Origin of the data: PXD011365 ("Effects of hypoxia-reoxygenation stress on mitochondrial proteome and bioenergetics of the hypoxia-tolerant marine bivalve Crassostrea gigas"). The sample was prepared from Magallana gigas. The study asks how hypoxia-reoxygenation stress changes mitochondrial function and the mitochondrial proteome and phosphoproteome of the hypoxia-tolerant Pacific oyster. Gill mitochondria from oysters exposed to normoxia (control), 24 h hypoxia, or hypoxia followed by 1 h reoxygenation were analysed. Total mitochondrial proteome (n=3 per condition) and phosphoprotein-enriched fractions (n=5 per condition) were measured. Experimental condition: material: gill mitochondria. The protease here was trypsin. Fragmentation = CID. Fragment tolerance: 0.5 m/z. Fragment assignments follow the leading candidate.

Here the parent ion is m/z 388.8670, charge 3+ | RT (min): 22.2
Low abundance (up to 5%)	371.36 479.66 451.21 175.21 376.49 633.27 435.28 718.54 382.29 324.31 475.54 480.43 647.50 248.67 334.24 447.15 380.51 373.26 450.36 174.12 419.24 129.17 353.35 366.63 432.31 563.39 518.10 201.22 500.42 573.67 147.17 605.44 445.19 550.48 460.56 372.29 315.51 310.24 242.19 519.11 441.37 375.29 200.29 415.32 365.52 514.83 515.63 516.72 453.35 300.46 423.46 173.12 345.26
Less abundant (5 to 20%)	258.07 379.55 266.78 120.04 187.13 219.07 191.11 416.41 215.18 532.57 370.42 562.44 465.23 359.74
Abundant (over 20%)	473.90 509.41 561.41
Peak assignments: 266.78 y4++, 647.50 y5, 324.31 y5++, 718.54 y6, 359.74 y6++, 416.41 y7++, 473.90 y8++, 509.41 y9++, 219.07 b2, 334.24 b3, 447.15 b4, 633.27 b6, 191.11 a2, 120.04 imm(F)
Leading candidate: FADIADQKEK, almost certain, 99%
PTMs: none; Calculated monoisotopic mass: 1163.5823 Da; Precursor error: -2.6 ppm; Share of listed intensity explained: 54%; Residues whose order the peaks leave open: Q7-K10